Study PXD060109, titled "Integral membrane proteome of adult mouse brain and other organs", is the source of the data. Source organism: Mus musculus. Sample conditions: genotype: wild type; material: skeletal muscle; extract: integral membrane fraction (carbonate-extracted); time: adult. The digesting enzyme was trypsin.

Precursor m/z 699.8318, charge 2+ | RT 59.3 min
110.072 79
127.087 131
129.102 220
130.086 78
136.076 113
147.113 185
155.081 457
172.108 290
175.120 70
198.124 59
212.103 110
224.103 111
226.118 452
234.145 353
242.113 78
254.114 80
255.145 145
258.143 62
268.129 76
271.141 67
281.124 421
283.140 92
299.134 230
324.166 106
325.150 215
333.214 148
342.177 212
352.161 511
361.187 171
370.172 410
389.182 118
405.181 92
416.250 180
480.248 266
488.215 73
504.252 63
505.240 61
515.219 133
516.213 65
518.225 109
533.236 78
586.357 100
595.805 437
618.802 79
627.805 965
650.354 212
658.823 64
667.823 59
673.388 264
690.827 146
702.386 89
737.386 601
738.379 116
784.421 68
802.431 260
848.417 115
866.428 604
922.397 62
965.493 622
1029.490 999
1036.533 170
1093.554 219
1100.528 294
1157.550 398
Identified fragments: 147.11 y1 +K, 234.15 y2 +S, 333.21 y3 +V, 480.25 y4 +M[+15.9949], 650.35 y6 +GI, 737.39 y7 +S, 866.43 y8 +E, 1029.49 y9 +Y, 1100.53 y10 +A, 1157.55 y11 +G, 627.81 y12++ +P, 242.11 b3 +SGP, 299.13 b4 +G, 370.17 b5 +A, 533.24 b6 +Y, 129.10 y1-H2O, 130.09 y1-NH3, 416.25 y4-CH4SO, 586.36 y6-CH4SO, 673.39 y7-CH4SO, 802.43 y8-CH4SO, 848.42 y8-H2O, 965.49 y9-CH4SO, 1036.53 y10-CH4SO, 1093.55 y11-CH4SO, 595.81 y12-CH4SO++, 618.80 y12-H2O++, 224.10 b3-H2O, 281.12 b4-H2O, 352.16 b5-H2O, 271.14 a4, 342.18 a5, 505.24 a6, 690.83 precursor-H2O++, 127.09 int(GP-CO), 155.08 int(GP), 212.10 int(GPG), 226.12 int(PGA), 258.14 int(SGI), 283.14 int(GPGA), 389.18 int(PGAY), 405.18 int(SGIM[+15.9949]), 518.23 int(PGAYE), 136.08 immonium Y
Proposed peptides:
1) SGPGAYESGIM[+15.9949]VSK: 0.99
Modifications: oxidation on M11
Calculated mass: 1397.6497 Da
Precursor mass error: -0.5 ppm
Protein match: Voltage-dependent calcium channel subunit alpha-2/delta-1 (Cacna2d1, O08532)
Residues: 783-796